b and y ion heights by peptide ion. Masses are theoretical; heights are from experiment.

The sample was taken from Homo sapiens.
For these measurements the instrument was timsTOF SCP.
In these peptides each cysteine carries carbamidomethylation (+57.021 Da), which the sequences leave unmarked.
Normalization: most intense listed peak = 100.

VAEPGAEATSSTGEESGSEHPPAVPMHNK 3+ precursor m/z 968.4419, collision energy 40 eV
'990.519': 100.0 y9
'654.309': 84.3 b7
'300.155': 77.4 b3
'1039.466': 69.6 y20++
'1125.508': 66.1 y22++
'1089.975': 59.1 b23++
'1089.990': 59.1 y21++
'495.763': 54.8 y9++
'1302.585': 53.0 y26++
'626.308': 36.5 y5
'725.346': 30.4 b8
'1127.578': 10.4 y10

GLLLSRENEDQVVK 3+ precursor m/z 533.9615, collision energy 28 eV
'602.302': 100.0 y10++
'658.844': 70.2 y11++
'715.386': 60.9 y12++
'246.181': 39.4 y2
'588.335': 22.6 y5
'473.308': 17.5 y4
'831.421': 14.5 y7
'397.281': 13.8 b4
'717.378': 12.3 y6
'960.463': 5.3 y8

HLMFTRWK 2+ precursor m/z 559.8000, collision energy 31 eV
'251.150': 100.0 b2
'333.192': 96.5 y2
'590.341': 73.9 y4
'981.534': 70.5 y7
'737.409': 67.8 y5
'868.450': 63.5 y6

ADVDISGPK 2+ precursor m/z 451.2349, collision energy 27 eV
'715.398': 100.0 y7
'616.330': 82.8 y6
'388.219': 73.2 y4
'830.425': 68.2 y8
'244.166': 65.1 y2
'301.187': 55.6 y3
'514.251': 40.4 b5
'401.167': 31.3 b4
'501.303': 20.7 y5
'286.140': 10.1 b3

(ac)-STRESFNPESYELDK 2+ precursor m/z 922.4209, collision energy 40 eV
'387.199': 100.0 b3
'375.224': 69.0 y3
'603.273': 62.7 b5
'262.140': 61.1 y2
'667.330': 58.0 y5
'864.385': 50.0 b7
'754.362': 49.2 y6
'1177.512': 47.6 b10
'980.457': 37.3 y8
'1090.480': 37.3 b9
'1094.500': 36.5 y9
'750.342': 24.6 b6

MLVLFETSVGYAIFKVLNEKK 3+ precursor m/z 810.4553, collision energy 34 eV
'987.041': 100.0 y17++
'798.461': 80.1 y14++
'275.208': 71.1 y2
'457.284': 68.7 b4
'834.443': 68.7 b7
'245.132': 60.8 b2
'913.507': 59.0 y16++
'1043.583': 57.8 y18++
'705.411': 48.8 y12++
'1093.117': 47.0 y19++
'604.353': 46.4 b5
'733.395': 43.4 b6
'344.200': 36.1 b3

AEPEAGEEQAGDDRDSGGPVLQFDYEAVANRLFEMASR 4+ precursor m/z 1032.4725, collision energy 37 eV
'498.219': 100.0 b5
'785.816': 97.9 b15++
'298.140': 93.6 b3
'813.326': 87.3 b8
'427.182': 60.6 b4
'555.241': 58.5 b6
'941.385': 44.7 b9
'1080.531': 9.6 y18++
'1455.598': 9.6 b14

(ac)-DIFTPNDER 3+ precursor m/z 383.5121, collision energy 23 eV
'730.341': 100.0 b6
'439.704': 79.5 y7++
'878.400': 44.9 y7
'731.332': 23.6 y6

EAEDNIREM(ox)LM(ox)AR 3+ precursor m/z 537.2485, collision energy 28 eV
'640.808': 100.0 y10++
'393.191': 96.8 y3
'552.735': 91.1 b9++
'469.731': 88.7 y7++
'583.294': 76.6 y9++
'672.284': 75.0 b6
'506.276': 66.1 y4
'705.329': 58.1 y11++
'782.354': 38.7 y6

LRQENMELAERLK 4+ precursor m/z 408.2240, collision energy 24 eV
'365.235': 100.0 y6++
'616.378': 80.3 y5
'527.294': 54.2 b4
'729.462': 49.3 y6
'545.341': 41.6 y4
'641.337': 40.8 b5
'772.377': 37.3 b6

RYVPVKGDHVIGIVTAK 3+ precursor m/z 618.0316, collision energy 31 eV
'319.198': 100.0 y3
'800.524': 90.3 y8
'576.320': 88.7 b10++
'717.914': 86.3 b13++
'418.266': 85.5 y4
'817.972': 85.5 b15++
'619.367': 79.8 y12++
'661.372': 79.1 b12++
'526.785': 76.6 b9++
'588.372': 74.2 y6
'701.456': 74.2 y7
'632.862': 71.8 b11++
'469.295': 68.6 y9++
'615.361': 65.3 b5
'419.240': 62.1 b3
'743.456': 58.9 b6
'526.809': 54.1 y10++
'555.319': 54.1 y11++
'767.449': 53.2 b14++
'800.478': 51.6 b7
'915.505': 37.1 b8

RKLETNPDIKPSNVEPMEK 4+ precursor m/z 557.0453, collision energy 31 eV
'504.249': 100.0 y4
'933.435': 61.5 y8
'633.291': 55.3 y5
'732.360': 54.9 y6
'276.155': 54.4 y2
'477.754': 53.1 b8++
'420.240': 50.4 b7++
'693.850': 48.7 y12++
'534.296': 47.8 b9++
'636.337': 47.3 y11++
'742.377': 46.0 y13++
'747.407': 46.0 b13++
'527.330': 43.4 b4
'407.196': 42.5 y3
'252.628': 38.1 y4++
'628.378': 37.2 b5
'742.421': 34.1 b6
'1067.584': 33.2 b9
'579.795': 32.7 y10++
'839.473': 31.0 b7
'846.403': 27.9 y7
'398.287': 24.8 b3
'954.500': 23.4 b8
'1030.487': 13.3 y9